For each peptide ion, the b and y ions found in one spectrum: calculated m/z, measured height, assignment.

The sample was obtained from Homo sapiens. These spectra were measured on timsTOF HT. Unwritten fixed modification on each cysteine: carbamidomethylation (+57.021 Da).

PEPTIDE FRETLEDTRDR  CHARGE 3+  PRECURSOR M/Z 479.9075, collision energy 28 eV
[267.637, 14] b4++
[274.151, 84] y4++
[290.146, 10] y2+
[304.177, 15] b2+
[331.664, 19] y5++
[388.701, 10] b6++
[396.186, 19] y6++
[433.219, 15] b3+
[452.728, 13] y7++
[503.252, 24] y8++
[534.267, 27] b4+
[547.295, 11] y4+
[567.773, 47] y9++
[632.302, 24] b10++
[647.351, 33] b5+
[662.322, 19] y5+
[776.394, 10] b6+
[791.364, 7] y6+
[891.421, 100] b7+

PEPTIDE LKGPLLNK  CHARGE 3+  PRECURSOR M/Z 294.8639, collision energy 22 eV
[261.156, 78] y2+
[299.208, 78] b3+
[374.240, 100] y3+
[487.324, 51] y4+
[641.398, 56] y6+

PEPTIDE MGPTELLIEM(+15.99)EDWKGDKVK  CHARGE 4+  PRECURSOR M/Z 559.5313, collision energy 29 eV
[374.276, 100] y3+
[430.753, 90] y7++
[516.212, 58] b5+
[546.325, 52] y5+
[626.306, 44] y10++
[629.296, 37] b6+
[674.420, 72] y6+
[690.827, 45] y11++
[742.380, 70] b7+
[747.369, 64] y12++
[803.911, 76] y13++
[860.453, 57] y14++
[860.499, 50] y7+
[924.974, 57] y15++
[1104.568, 27] y9+
[1251.604, 29] y10+

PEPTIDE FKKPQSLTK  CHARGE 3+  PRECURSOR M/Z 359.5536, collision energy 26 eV
[248.160, 44] y2+
[361.245, 71] y3+
[401.245, 59] y7++
[448.277, 43] y4+
[576.335, 100] y5+
[673.388, 88] y6+
[716.409, 48] b6+
[801.483, 54] y7+

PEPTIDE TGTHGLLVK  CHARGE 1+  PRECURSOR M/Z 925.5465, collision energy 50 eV
[359.265, 27] y3+
[397.183, 30] b4+
[454.204, 21] b5+
[529.371, 47] y5+
[567.289, 31] b6+
[666.430, 26] y6+
[680.373, 96] b7+
[767.477, 23] y7+
[779.441, 100] b8+
[824.499, 16] y8+

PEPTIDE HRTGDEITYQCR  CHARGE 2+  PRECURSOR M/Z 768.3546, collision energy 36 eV
[567.263, 44] b5+
[626.271, 34] y4+
[696.306, 37] b6+
[727.319, 37] y5+
[840.403, 100] y6+
[969.446, 39] y7+
[1073.501, 48] b9+

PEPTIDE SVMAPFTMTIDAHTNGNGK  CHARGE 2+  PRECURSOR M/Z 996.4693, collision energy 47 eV
[187.108, 100] b2+
[318.148, 70] b3+
[375.199, 26] y4+
[389.185, 43] b4+
[486.238, 27] b5+
[489.242, 33] y5+
[590.289, 39] y6+
[727.348, 57] y7+
[734.354, 24] b7+
[798.385, 30] y8+
[865.395, 25] b8+
[913.412, 62] y9+
[966.442, 29] b9+
[1026.496, 17] y10+
[1079.526, 36] b10+
[1127.544, 33] y11+
[1258.584, 36] y12+
[1603.753, 20] y15+